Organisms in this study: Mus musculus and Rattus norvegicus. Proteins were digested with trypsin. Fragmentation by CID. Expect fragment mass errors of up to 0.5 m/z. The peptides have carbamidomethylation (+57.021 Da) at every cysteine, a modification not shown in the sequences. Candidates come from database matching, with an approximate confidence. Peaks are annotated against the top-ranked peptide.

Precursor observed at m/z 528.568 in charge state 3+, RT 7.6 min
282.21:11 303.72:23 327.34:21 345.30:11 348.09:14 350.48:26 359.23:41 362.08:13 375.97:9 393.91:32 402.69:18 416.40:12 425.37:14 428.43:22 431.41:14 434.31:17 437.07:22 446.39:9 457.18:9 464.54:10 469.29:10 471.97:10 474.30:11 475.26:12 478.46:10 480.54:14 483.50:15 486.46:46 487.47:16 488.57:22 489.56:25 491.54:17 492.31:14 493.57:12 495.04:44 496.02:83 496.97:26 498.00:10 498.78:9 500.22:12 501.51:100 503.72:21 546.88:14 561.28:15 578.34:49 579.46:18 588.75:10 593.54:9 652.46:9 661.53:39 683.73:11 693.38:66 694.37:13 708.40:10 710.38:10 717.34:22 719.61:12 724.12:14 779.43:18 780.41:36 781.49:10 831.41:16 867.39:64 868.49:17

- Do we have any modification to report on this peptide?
  Yes, this peptide carries oxidation on M1.

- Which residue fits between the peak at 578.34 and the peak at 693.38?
  Gap of 115.04 observed, consistent with residue mass 115.03 for aspartate (D).

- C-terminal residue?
  K (lysine).

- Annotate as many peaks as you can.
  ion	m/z
y(5)	578.34
y(6)	693.38
y(7)	780.41
y(8)	867.39
y(8)++	434.31
y(10)++	546.88
y(12)++	661.53
b(6)	717.34
b(6)++	359.23
b(7)++	402.69
b(8)++	446.39
b(9)++	503.72
b(4)-NH3	475.26
b(7)-H2O++	393.91
b(4)-H2O or y(4)-NH3	474.30
y(5)-NH3 or a(5)	561.28
y(5) isotope	579.46
y(6) isotope	694.37
y(7) isotope	781.49
y(8) isotope	868.49

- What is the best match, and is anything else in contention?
  M[Oxidation]DKTPQSSDSENTK
Estimated confidence: very strong, 99%
Alternative assignments: nothing close